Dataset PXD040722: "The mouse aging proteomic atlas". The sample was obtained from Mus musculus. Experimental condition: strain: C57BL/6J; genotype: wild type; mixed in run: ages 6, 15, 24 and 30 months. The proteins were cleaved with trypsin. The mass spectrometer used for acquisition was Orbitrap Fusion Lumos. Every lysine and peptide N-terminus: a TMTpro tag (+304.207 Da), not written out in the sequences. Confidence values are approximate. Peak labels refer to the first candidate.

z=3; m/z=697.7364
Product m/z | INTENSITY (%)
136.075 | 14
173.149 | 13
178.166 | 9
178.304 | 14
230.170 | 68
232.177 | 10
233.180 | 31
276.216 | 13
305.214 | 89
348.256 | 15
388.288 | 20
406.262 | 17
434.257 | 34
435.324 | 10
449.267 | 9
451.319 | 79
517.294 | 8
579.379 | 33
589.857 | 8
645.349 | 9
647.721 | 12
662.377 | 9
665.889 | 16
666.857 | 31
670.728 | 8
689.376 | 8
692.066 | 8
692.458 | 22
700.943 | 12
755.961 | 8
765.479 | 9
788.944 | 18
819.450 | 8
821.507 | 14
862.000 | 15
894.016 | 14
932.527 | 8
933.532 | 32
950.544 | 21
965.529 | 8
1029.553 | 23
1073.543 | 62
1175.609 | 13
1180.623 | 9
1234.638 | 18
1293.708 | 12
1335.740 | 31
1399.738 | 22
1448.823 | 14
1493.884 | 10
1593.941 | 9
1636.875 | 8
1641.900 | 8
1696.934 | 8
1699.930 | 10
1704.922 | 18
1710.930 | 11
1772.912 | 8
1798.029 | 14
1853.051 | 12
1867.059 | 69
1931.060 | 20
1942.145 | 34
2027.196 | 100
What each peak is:
- tag ion, 305.214
- a1, 406.262
- b1, 434.257
- y1, 451.319
- b2-CH4SO, 517.294
- y2, 579.379
- b3-CH4SO, 645.349
- precursor-NH3^3, 692.066
- y3, 692.458
- y7^2, 755.961
- QKEE internal, 819.450
- y4, 821.507
- y5-H2O, 932.527
- y5-NH3, 933.532
- y5, 950.544
- b6-CH4SO, 1335.740
- b6, 1399.738
- b7-CH4SO, 1448.823
- y7-NH3, 1493.884
- y8-CH4SO, 1593.941
Interpretation: EM(ox)QKEEIQK (very high, 99%)
Mods: oxidation on M2; Molecular formula: C72[13C]21H158N16[15N]6O28S; Calculated monoisotopic mass: 2090.1863 Da; Error: +0.5 ppm; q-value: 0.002; Protein's organism: Mus musculus; Neutral mass: 2090.187 Da